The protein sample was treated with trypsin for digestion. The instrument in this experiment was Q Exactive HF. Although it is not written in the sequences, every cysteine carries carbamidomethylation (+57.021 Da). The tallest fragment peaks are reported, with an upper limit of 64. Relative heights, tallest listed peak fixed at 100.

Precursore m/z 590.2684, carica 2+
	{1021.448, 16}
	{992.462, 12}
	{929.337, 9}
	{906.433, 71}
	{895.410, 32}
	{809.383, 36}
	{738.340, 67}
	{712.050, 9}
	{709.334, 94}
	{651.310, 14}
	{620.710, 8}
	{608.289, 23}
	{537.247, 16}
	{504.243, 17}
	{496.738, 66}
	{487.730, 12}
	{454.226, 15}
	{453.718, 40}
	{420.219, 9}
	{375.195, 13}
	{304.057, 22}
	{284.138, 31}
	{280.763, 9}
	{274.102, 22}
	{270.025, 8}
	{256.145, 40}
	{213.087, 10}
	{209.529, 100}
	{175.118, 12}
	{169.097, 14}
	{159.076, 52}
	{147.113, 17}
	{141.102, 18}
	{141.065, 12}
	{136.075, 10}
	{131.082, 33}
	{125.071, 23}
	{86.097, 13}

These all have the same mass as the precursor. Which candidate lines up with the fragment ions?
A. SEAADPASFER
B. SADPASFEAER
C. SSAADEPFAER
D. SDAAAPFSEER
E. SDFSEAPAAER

Candidate B.

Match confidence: 0.99
Labelled peaks: {"y1+": 175.118, "y3+": 375.195, "y4+": 504.243, "y5+": 651.310, "y6+": 738.340, "y7+": 809.383, "y8+": 906.433, "y8++": 453.718, "y9+": 1021.448, "b2+": 159.076, "b3+": 274.102, "b2-H2O+": 141.065, "a2+": 131.082}